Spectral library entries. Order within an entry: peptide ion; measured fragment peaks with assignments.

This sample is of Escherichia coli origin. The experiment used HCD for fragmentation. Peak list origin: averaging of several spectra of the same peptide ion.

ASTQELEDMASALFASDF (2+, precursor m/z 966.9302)
136.077;21
159.077;19 b2
166.088;91 y1
183.150;18
191.119;24 internal FA-CO
203.068;66 internal SD
211.146;22
212.104;24
215.141;26
219.115;54 internal FA
229.156;29
233.166;19 internal LF-CO
244.130;28
256.095;31 internal ASD-H2O
261.125;20
261.160;33 internal LF
272.162;22 internal SAL
274.105;33 internal ASD
281.115;90 y2
306.147;25 internal FAS
368.148;43 y3
403.162;18
421.174;56 y4-H2O
439.185;30 y4
472.255;18
517.230;27 b5
568.245;19 y5-H2O
573.244;22
575.320;18
586.255;40 y5
608.765;34
630.316;29 b6
874.382;30 b8
924.449;63
950.429;100
1058.459;20 b10-H2O
1076.464;29 b10
1145.485;35 b11-H2O
1216.520;40 b12-H2O
1234.538;22 b12
Probability: 99%

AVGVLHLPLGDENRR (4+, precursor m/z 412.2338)
120.081;38
124.400;9
124.411;9
124.419;13
124.431;13
124.448;14
129.102;37
136.076;34
141.102;28
143.118;100 a2
159.092;20
166.061;7
171.113;19 b2
175.119;27 y1
178.134;7
183.149;13
212.535;12
223.155;39
234.124;11
249.122;11
272.175;7
283.144;49
287.656;8 y4(2+)
301.788;9
311.138;15
364.233;13 internal LHL
379.245;11
384.271;25
389.251;8
407.239;14 internal GVLH
478.748;59 y8(2+)
504.277;13
520.323;8
535.290;23 y9(2+)
603.820;15 y10(2+)
660.361;7 y11(2+)
729.326;8 y6-NH3
785.389;11
786.392;16
956.488;9 y8
Probability: 99%

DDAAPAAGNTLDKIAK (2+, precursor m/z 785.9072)
129.103;13 y1-H2O
136.076;9
147.113;10 y1
171.149;7
175.120;12
178.054;12
178.087;8
199.144;13
210.026;9
218.151;10 y2
226.120;6
231.062;20 b2
274.104;10 a3
286.104;5
295.145;4
302.098;93 b3
309.158;8
312.229;7
341.150;7
373.136;24 b4
386.238;16
410.240;5
459.330;6 y4
591.334;7 y12-NH3(2+)
599.843;100 y12(2+)
617.309;20
635.360;11 y13(2+)
740.362;6
768.403;26
776.891;8
842.512;13
905.418;6
931.490;8
959.556;19 y9
981.537;8
982.525;4
1030.595;15 y10
1101.617;12 y11
1198.677;66 y12
Probability: 99%

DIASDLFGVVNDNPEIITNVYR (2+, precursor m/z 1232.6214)
175.119;69 y1
183.149;16
185.128;15 internal IA
199.107;14 internal PE-CO
201.123;100 a2
211.144;15
227.102;40 internal PE
229.118;74 b2
256.092;26 internal ASD-H2O
274.102;31 internal ASD
300.155;35 b3
316.150;16 internal SDL
321.156;13 y2-NH3
328.150;16
338.182;29 y2
340.186;22 internal PEI
437.254;14 y3
484.203;24 b5-H2O
500.283;13
502.215;35 b5
534.261;20
551.296;19 y4
615.295;20 b6
652.342;56 y5
765.428;54 y6
878.510;31 y7
1029.560;14
1030.563;22
1104.605;72 y9
1201.624;16 y10-NH3
1218.647;69 y10
1292.570;14
1333.672;23 y11
1447.718;66 y12
1546.785;91 y13
1618.770;14
1619.770;17
1645.851;16 y14
1702.876;65 y15
1849.944;26 y16
Probability: 99%